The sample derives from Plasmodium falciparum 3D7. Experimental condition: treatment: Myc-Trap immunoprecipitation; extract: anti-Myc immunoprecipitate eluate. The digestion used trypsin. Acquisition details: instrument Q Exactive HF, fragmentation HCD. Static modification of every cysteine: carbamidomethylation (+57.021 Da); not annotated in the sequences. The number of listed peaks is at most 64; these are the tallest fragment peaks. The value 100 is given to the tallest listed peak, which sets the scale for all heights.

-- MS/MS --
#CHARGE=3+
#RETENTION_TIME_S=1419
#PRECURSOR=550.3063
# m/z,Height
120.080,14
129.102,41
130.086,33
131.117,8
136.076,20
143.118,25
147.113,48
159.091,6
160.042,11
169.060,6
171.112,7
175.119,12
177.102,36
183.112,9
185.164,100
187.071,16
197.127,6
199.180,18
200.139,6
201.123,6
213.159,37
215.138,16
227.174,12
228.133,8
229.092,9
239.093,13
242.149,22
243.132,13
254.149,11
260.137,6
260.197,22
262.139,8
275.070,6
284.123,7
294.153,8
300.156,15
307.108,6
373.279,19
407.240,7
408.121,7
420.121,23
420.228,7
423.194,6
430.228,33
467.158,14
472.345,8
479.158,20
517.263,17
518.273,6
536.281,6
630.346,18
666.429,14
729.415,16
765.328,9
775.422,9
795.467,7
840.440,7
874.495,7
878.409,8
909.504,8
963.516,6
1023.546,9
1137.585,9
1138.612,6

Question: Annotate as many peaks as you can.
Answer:
129.102	y1-H2O
130.086	y1-NH3
147.113	y1
185.164	a2
213.159	b2
260.197	y2
294.153	int GHV
300.156	int LEG
373.279	y3
407.240	int GHVL
423.194	int EGHV
472.345	y4
666.429	y6
775.422	y14(2+)
795.467	y7
909.504	y8
1023.546	y9
1137.585	y10

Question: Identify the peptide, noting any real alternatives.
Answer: VLEGINNNEGHVLIK
Estimated confidence: confident, 99%

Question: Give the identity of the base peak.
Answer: m/z: 185.164 | Ion: a2 | Description: the first 2 residues (VL), charge 1+, minus CO

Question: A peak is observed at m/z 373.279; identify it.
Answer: What appears at m/z 373.279 is y3, namely the last 3 residues (LIK), charge 1+.